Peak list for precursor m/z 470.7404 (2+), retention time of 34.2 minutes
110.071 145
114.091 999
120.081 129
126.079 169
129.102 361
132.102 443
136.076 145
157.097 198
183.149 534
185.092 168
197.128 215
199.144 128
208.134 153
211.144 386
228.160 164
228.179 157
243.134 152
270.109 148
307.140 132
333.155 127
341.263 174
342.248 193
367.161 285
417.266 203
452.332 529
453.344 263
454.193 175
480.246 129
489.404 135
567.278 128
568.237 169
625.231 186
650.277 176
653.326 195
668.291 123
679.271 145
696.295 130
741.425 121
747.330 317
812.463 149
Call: LPPGDSNQL [99%]
Mods: none
Elemental formula: C40H65N11O15
Monoisotopic mass: 939.4662 Da
Cleavages seen: 4 of 8
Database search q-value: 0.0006
Taxon: Homo sapiens
Measured neutral mass: 939.466 Da
Order not fixed by the main ion series: L1-P2, P3-D5, N7-Q8
Fragment annotation:
110.071 145 unknown
114.091 999 y(1)-H2O
120.081 129 unknown
126.079 169 unknown
129.102 361 unknown
132.102 443 y(1)
136.076 145 unknown
157.097 198 unknown
183.149 534 a(2)
185.092 168 unknown
197.128 215 unknown
199.144 128 unknown
208.134 153 unknown
211.144 386 b(2)
228.160 164 unknown
228.179 157 unknown
243.134 152 y(2)-NH3
270.109 148 unknown
307.140 132 unknown
333.155 127 unknown
341.263 174 unknown
342.248 193 unknown
367.161 285 unknown
417.266 203 unknown
452.332 529 unknown
453.344 263 unknown
454.193 175 unknown
480.246 129 b(5)
489.404 135 unknown
567.278 128 b(6)
568.237 169 unknown
625.231 186 unknown
650.277 176 unknown
653.326 195 unknown
668.291 123 unknown
679.271 145 unknown
696.295 130 unknown
741.425 121 unknown
747.330 317 unknown
812.463 149 unknown

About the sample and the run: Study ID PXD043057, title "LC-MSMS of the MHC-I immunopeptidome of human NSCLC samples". This one is from Homo sapiens. Sample conditions: material: lung tumor tissue; clinical group: non-small cell lung carcinoma; extract: MHC class I immunoprecipitation (W6/32), eluted peptides. The peptides were measured without protease digestion. Instrument used: orbitrap.